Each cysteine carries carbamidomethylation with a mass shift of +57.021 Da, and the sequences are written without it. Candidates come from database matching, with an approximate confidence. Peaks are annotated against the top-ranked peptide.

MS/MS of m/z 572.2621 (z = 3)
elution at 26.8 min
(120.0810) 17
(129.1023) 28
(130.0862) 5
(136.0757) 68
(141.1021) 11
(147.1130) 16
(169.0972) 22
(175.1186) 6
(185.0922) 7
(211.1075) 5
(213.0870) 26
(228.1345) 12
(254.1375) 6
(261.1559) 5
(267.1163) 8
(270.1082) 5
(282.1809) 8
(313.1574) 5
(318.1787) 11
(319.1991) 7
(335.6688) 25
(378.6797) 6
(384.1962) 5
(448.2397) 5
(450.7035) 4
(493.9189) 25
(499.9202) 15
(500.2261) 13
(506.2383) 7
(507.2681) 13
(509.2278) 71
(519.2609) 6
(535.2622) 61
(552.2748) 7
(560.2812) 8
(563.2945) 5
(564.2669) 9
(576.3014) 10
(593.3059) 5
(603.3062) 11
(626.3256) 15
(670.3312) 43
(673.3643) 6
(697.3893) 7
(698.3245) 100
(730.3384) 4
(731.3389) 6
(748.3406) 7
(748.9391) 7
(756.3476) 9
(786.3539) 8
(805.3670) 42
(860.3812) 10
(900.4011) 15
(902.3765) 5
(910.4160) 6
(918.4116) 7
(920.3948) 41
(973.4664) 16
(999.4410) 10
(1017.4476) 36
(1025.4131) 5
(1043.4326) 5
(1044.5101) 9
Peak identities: 147.1130 -> y1+ +K, 319.1991 -> y3+ +TA, 448.2397 -> y4+ +E, 576.3014 -> y5+ +Q, 748.3406 -> y7+ +GD, 805.3670 -> y8+ +G, 920.3948 -> y9+ +D, 1017.4476 -> y10+ +P, 509.2278 -> y10++, 535.2622 -> b5+, 698.3245 -> b6+ +Y, 129.1023 -> y1-H2O+, 130.0862 -> y1-NH3+, 730.3384 -> y7-H2O+, 902.3765 -> y9-H2O+, 999.4410 -> y10-H2O+, 500.2261 -> y10-H2O++, 507.2681 -> a5+, 670.3312 -> a6+, 185.0922 -> internal PD-CO, 213.0870 -> internal PD, 270.1082 -> internal PDG, 120.0810 -> imm. F, 136.0757 -> imm. Y
Matches:
* GRSSFYPDGGDQETAK (99%)
Backbone bonds with an ion: 9 of 15 | Species: Homo sapiens | Observed mass: 1713.764 Da

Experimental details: The sample was taken from Homo sapiens. The sample: strain: U2OS; treatment: untreated; time: 0 h; extract: His10-SUMO-2 conjugate purification (denaturing). The protease used was trypsin. Note that fragmentation was by HCD.